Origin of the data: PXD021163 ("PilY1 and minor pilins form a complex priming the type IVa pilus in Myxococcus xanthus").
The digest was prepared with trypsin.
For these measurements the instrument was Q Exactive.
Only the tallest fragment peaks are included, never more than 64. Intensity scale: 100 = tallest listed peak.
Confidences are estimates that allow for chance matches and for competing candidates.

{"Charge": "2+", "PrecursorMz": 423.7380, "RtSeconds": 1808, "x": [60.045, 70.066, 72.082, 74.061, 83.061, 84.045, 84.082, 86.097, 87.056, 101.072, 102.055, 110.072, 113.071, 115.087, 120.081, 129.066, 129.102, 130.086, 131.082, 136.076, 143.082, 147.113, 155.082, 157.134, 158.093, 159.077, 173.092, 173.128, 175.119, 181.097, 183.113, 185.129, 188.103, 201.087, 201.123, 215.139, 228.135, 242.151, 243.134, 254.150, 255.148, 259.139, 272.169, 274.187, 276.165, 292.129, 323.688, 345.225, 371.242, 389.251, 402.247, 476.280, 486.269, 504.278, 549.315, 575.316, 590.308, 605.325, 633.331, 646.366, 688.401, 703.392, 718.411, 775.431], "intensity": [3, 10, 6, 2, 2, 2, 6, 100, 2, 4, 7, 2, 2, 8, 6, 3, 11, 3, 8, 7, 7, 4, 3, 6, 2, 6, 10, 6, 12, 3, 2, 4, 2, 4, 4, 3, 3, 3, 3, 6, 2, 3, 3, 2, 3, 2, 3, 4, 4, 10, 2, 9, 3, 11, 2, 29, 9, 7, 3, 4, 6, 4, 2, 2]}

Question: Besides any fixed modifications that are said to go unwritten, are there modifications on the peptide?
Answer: No reportable modification.

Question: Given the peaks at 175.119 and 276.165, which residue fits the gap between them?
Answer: The residue mass of threonine (T) is 101.048, which matches the gap of 101.046.

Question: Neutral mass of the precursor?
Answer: That works out to 845.461 Da: (m/z − 1.00728) × 2.

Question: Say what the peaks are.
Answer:
175.12 → y1 +R
276.17 → y2 +T
389.25 → y3 +I
504.28 → y4 +D
575.32 → y5 +A
688.40 → y6 +I
775.43 → y7 +S
159.08 → b2 +AS
158.09 → y1-NH3
259.14 → y2-NH3
371.24 → y3-H2O
486.27 → y4-H2O
254.15 → b3-H2O
131.08 → a2
157.13 → int IA-CO
173.13 → int SI-CO
183.11 → int SI-H2O
185.13 → int IA
201.12 → int SI
215.14 → int IT
60.05 → immonium S
74.06 → immonium T
86.10 → immonium L/I

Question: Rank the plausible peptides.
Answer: ASIADITR (confidence 99%)

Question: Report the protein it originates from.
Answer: Transcriptional regulator, TetR family (MXAN_0214, Q1DFS7), residues 41 to 48.